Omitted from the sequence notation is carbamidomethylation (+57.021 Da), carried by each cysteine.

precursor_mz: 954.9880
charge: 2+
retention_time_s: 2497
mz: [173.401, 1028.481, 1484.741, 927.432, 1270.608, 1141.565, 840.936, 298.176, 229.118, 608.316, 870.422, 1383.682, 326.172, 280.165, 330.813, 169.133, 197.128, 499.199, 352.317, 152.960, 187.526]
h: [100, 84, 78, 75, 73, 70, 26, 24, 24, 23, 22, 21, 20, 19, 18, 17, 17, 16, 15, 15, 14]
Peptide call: VEPVTLELTGFDTFANR
Estimated probability: 99%
Formula: C86H133N21O28 | Matched intensity: 71% | Backbone bonds with an ion: 9 of 16 | Protein: 2',5' RNA ligase family (FEAC_06740, A0A0D8FWA0) | Protein positions: 68-84 | Organism: Ferrimicrobium acidiphilum | Residues whose order the peaks leave open: V1-E2, G10-D12, T13-R17
Fragment ions:
169.13 → PV-CO internal
197.13 → PV internal
229.12 → b2
298.18 → a3
326.17 → b3
608.32 → y5
840.94 → y15++
927.43 → y8
1028.48 → y9
1141.57 → y10
1270.61 → y11
1383.68 → y12
1484.74 → y13

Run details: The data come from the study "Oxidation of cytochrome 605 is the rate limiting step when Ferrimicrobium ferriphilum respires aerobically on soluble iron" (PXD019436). Sampled organism(s): Ferrimicrobium acidiphilum DSM 19497. Sample details: run type: fraction series; strain: DSM 19497; material: cells; fraction: basic reverse phase fraction 11. The peptides come from proteins digested with trypsin. Instrument used: Orbitrap Fusion. Fragmentation used: HCD.